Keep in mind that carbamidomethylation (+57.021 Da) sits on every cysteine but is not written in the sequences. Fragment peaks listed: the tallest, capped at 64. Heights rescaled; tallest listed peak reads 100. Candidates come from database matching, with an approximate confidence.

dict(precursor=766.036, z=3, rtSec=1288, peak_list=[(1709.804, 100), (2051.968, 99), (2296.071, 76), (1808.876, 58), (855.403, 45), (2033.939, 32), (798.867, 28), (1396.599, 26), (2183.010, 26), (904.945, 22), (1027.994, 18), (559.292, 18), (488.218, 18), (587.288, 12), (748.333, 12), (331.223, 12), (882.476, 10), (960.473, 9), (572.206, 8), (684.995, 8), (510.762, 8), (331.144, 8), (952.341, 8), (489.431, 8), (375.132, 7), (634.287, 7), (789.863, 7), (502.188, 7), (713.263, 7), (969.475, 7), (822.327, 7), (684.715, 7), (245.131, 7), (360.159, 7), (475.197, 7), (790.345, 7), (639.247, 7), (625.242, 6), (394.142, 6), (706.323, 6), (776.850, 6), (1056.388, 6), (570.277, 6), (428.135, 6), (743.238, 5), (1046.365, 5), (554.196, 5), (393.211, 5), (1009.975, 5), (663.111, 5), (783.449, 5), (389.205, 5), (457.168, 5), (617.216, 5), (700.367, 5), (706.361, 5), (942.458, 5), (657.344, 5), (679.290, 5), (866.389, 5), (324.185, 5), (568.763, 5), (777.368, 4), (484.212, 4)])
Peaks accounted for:
b2	245.131
y2	331.223
b3	360.159
int MDQ	375.132
b4	488.218
int DDDR	502.188
a5	559.292
b5	587.288
y10^2+	634.287
b6	700.367
y12^2+	748.333
y13-18^2+	789.863
y13-17^2+	790.345
y13^2+	798.867
y14^2+	855.403
b8-18	882.476
y15^2+	904.945
y16-17^2+	960.473
y11	1396.599
y14	1709.804
y15	1808.876
y17-18	2033.939
y17	2051.968
y18	2183.010
First choice: LMDQVITVEYANKDDDDRR, near certain, 99%
Modified residues: none
Formula: C95H154N28O36S
Calculated mass: 2295.0801 Da
Share of listed intensity explained: 64%
Measured neutral mass: 2295.086 Da
Order not shown by the fragments: Y10-D17

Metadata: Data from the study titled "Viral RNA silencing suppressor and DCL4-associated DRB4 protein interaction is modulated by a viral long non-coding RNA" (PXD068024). The sample originates from Nicotiana benthamiana. Experimental condition: material: leaf; treatment: TurboID-EYFP-p14 (bait); extract: streptavidin enrichment of biotinylated proteins; dose: 200 µM biotin; time: 40 h post-infiltration plus 6 h biotin; method: timsTOF Pro 2, DDA. enzyme=trypsin.